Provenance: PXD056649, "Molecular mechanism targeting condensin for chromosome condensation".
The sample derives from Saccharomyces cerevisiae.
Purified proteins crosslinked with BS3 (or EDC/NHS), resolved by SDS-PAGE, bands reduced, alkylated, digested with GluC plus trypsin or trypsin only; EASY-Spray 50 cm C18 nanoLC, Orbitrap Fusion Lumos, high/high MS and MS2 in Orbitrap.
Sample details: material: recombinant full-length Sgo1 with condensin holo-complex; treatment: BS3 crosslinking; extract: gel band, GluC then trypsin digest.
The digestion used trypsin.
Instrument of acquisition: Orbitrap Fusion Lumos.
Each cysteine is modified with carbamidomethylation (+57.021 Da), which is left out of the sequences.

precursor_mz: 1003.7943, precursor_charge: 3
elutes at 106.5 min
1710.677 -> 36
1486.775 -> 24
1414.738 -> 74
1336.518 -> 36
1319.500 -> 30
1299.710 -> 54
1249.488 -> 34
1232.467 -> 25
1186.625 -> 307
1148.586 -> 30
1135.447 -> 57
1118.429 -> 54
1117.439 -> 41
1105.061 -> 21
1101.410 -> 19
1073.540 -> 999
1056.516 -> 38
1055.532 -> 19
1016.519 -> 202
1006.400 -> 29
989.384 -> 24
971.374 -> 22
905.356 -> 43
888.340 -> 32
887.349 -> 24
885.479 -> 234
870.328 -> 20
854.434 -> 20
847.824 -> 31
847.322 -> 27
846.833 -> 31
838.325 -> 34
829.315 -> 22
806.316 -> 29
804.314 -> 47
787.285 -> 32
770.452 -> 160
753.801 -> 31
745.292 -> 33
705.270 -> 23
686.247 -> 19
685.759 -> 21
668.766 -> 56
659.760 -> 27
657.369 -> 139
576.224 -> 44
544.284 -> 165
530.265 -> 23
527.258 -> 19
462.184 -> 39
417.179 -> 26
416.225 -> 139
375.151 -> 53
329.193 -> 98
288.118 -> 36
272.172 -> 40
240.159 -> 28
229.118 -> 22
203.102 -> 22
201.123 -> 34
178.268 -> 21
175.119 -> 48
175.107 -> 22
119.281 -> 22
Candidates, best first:
* TTGDSNNNTTENSSTADLLGMDLLQSGPR (99%)
PTMs: none; Chemical formula: C119H197N37O52S; Cleavages seen: 23 of 28; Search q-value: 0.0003; Residues the ladder does not order: G3-D4, S14-A16
Peak annotations:
- 175.12: y1
- 272.17: y2
- 329.19: y3
- 416.23: y4
- 544.28: y5
- 657.37: y6
- 770.45: y7
- 885.48: y8
- 1016.52: y9
- 1073.54: y10
- 1186.63: y11
- 1299.71: y12
- 1414.74: y13
- 203.10: b2
- 375.15: b4
- 462.18: b5
- 576.22: b6
- 804.31: b8
- 905.36: b9
- 1006.40: b10
- 1135.45: b11
- 1249.49: b12
- 1336.52: b13
- 1710.68: b17
- 527.26: y5-NH3
- 1055.53: y10-H2O
- 1056.52: y10-NH3
- 787.29: b8-NH3
- 887.35: b9-H2O
- 888.34: b9-NH3
- 989.38: b10-NH3
- 1117.44: b11-H2O
- 1118.43: b11-NH3
- 1232.47: b12-NH3
- 1319.50: b13-NH3
- 175.11: a2
- 201.12: int(DL-CO)
- 229.12: int(DL)
- 288.12: int(TAD)
- 417.18: int(LGMD)